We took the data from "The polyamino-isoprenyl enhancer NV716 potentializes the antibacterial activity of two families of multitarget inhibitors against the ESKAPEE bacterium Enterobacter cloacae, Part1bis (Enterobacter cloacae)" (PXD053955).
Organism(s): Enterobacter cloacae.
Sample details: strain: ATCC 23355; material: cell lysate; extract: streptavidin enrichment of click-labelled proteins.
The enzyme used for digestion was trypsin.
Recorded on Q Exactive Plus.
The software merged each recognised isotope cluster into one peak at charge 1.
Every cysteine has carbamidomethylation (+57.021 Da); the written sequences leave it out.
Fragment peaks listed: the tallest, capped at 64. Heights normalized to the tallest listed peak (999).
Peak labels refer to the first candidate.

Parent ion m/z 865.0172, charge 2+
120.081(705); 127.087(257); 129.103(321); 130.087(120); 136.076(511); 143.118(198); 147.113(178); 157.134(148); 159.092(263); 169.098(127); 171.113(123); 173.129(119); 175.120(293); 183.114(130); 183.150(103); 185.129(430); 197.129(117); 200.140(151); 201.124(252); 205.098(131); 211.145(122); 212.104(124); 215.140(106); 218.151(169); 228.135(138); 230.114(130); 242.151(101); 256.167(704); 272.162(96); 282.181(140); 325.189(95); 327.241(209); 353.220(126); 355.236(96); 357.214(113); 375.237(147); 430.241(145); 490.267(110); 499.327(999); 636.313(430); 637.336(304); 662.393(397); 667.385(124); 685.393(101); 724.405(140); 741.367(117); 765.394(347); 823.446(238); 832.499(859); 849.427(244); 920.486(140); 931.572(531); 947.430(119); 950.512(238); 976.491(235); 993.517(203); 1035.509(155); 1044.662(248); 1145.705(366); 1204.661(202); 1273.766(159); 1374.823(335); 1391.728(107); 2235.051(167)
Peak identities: y1 +K = 147.113, y2 +A = 218.151, y5 +PAI = 499.327, y6 +Y = 662.393, y8 +GL = 832.499, y9 +V = 931.572, y10 +L = 1044.662, y11 +T = 1145.705, y12 +Q = 1273.766, y13 +T = 1374.823, b2 +LA = 185.129, b3 +A = 256.167, b4 +V = 355.236, b7 +TQT = 685.393, y1-H2O = 129.103, y1-NH3 = 130.087, y2-H2O = 200.140, y2-NH3 = 201.124, b7-H2O = 667.385, a2 = 157.134, a4 = 327.241, int. AV-CO = 143.118, int. PA = 169.098, int. AV = 171.113, int. TL-H2O = 197.129, int. TQ-H2O = 212.104, int. TL = 215.140, int. TQ = 230.114, int. AAV = 242.151, int. AVT = 272.162, int. PAI = 282.181, int. PAIA = 353.220, Imm-Y = 136.076
Peptide: LAAVTQTLVGLYPAIAK [secure, 99%]
Modifications: none | Formula: C81H137N19O22 | Matched intensity: 58% | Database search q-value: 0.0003